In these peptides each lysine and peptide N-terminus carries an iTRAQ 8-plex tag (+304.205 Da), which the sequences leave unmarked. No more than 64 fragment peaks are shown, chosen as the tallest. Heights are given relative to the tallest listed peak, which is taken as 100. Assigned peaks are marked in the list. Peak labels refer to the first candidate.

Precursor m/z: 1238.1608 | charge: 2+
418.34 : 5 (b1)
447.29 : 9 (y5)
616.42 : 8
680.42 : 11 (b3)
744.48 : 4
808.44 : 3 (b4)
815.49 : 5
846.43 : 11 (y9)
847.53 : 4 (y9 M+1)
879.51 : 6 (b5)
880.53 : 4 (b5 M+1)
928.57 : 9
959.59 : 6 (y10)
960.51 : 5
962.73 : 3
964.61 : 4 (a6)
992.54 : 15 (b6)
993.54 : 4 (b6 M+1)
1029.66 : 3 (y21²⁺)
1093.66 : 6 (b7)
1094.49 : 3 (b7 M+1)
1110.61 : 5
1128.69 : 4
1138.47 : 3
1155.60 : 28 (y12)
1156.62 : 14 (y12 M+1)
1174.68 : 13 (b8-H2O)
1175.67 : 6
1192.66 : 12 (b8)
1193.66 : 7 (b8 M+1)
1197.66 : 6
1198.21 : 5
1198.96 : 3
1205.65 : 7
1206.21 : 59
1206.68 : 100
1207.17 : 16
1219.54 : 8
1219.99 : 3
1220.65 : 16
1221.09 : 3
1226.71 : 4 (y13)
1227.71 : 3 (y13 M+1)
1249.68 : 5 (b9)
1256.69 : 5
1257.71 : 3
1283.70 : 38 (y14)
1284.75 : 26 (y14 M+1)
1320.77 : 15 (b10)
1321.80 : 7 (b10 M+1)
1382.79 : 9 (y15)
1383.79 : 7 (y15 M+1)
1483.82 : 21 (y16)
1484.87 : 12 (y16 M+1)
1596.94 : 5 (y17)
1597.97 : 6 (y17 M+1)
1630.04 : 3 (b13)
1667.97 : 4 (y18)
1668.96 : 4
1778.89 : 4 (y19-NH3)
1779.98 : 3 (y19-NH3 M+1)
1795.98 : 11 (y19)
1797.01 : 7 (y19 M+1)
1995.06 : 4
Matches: {"IM[+15.9949]DQAITVGAPVIGLNDSGGAR": "99%"}
Modified residues: oxidation on M2 | Elemental formula: C98[13C]7H179N30[15N]O35S | Calculated monoisotopic mass: 2474.3106 Da | Bond coverage: 12 of 21 | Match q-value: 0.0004 | From protein: Propionyl-CoA carboxylase beta chain, mitochondrial (PCCB, P05166) | Position in protein: 144-165 | Species: Homo sapiens | Stretches of unproven order: M2-D3, P11-V12, G14-D17, S18-R22

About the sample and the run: Species: Homo sapiens. Streptavidin bead capture with biotinylated SST baits, acidic elution, TCEP reduction, 4-vinylpyridine alkylation, trypsin digestion, iTRAQ 8-plex labelling, pooled; C18 or high pH fractionation; nanoLC C18 on Orbitrap Fusion, SPS-MS3 (CID MS2, HCD MS3). Protease: trypsin. Acquisition details: instrument Orbitrap Fusion ETD, fragmentation CID. Fragment m/z values are accurate only to about 0.5.